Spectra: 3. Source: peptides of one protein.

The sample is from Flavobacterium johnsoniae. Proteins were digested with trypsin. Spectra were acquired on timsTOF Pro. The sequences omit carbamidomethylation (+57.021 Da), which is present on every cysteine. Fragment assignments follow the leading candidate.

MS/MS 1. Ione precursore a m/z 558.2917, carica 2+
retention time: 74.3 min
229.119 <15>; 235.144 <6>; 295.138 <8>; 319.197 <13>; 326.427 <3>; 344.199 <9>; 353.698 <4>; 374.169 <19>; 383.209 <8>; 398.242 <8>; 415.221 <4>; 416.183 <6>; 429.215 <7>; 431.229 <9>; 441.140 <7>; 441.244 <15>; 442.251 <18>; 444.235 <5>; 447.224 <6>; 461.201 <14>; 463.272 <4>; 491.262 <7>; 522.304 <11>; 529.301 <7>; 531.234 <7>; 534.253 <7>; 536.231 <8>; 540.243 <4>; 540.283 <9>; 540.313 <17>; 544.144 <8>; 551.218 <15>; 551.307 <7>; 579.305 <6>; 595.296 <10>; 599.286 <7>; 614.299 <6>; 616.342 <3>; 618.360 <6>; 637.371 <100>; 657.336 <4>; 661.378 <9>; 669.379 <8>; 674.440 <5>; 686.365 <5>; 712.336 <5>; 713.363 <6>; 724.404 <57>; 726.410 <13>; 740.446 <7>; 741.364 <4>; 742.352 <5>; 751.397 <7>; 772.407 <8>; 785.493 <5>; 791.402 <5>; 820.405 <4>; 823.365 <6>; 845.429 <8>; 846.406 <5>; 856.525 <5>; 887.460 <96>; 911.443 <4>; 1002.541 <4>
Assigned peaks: 441.244 -> y3, 540.313 -> y4, 637.371 -> y5, 724.404 -> y6, 887.460 -> y7, 444.235 -> y7(2+), 229.119 -> b2, 522.304 -> y4-H2O, 353.698 -> y6-H2O(2+), 374.169 -> b3-H2O, 461.201 -> b4-H2O, 657.336 -> b6-H2O, 431.229 -> internal-SPVF, 447.224 -> internal-VYSP, 491.262 -> internal-PVFF
Likeliest peptide: EVYSPVFFK [99%]

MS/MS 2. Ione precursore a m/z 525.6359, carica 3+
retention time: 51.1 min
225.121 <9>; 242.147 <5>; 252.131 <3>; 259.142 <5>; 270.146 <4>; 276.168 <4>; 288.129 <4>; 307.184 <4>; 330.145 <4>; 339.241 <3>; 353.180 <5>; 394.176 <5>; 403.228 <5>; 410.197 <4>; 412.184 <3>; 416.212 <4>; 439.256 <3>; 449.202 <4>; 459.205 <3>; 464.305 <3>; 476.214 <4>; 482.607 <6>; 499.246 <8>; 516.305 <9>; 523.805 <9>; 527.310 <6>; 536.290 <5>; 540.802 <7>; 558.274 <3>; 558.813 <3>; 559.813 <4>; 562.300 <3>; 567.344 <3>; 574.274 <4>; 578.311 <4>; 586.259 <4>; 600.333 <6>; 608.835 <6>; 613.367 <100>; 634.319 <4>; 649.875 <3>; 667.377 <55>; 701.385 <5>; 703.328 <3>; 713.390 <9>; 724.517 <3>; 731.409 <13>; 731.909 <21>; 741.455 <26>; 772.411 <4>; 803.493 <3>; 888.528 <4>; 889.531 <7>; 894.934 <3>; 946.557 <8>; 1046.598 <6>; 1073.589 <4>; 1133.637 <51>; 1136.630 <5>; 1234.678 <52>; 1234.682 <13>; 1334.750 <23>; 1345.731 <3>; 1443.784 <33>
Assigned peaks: 403.228 -> y3, 516.305 -> y4, 613.367 -> y5, 307.184 -> y5(2+), 741.455 -> y6, 888.528 -> y7, 1046.598 -> y9, 523.805 -> y9(2+), 1133.637 -> y10, 1234.678 -> y11, 667.377 -> y12(2+), 731.409 -> y13(2+), 242.147 -> b2, 558.813 -> y10-NH3(2+), 608.835 -> y11-H2O(2+), 1443.784 -> y13-H2O, 225.121 -> b2-NH3, 276.168 -> internal-FK, 339.241 -> internal-KPI, 416.212 -> internal-QVTS, 439.256 -> internal-PIVQ[Deamidated], 731.909 -> y13(2+) isotope
Likeliest peptide: IQVTSTGFKPIVQ[Deamidated]R [98%]

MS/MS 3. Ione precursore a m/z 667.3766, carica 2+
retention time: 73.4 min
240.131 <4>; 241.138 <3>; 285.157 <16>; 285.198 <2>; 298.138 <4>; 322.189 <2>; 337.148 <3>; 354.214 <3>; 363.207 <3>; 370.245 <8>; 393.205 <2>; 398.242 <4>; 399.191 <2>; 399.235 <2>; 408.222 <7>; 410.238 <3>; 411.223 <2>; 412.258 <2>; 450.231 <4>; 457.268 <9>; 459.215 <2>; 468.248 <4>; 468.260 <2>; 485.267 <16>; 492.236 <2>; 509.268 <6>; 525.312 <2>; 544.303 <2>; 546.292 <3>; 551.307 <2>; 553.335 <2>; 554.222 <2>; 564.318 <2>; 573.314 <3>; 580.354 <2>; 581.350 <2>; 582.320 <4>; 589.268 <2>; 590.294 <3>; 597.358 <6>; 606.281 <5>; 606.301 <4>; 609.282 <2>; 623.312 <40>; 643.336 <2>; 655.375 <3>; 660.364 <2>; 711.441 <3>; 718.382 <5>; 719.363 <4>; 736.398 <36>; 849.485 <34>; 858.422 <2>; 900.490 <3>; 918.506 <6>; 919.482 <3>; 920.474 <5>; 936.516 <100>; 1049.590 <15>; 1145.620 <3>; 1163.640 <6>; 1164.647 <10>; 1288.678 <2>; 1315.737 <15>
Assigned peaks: 408.222 -> y3, 509.268 -> y4, 623.312 -> y5, 736.398 -> y6, 849.485 -> y7, 936.516 -> y8, 1049.590 -> y9, 525.312 -> y9(2+), 1163.640 -> y10, 582.320 -> y10(2+), 285.157 -> b3, 398.242 -> b4, 485.267 -> b5, 711.441 -> b7, 492.236 -> y4-NH3, 606.281 -> y5-NH3, 718.382 -> y6-H2O, 719.363 -> y6-NH3, 918.506 -> y8-H2O, 919.482 -> y8-NH3, 1145.620 -> y10-H2O, 573.314 -> y10-H2O(2+), 468.248 -> b5-NH3, 580.354 -> b6-H2O, 370.245 -> a4
Likeliest peptide: GINISLLNTNFK [99%]

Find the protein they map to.
TonB-dependent receptor, plug (Fjoh_0928, A5FLE9).

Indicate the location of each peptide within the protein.
GINISLLNTNFK (34-45), IQVTSTGFKPIVQR (66-79), EVYSPVFFK (123-131).

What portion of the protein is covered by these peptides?
35 out of 750 residues (5%).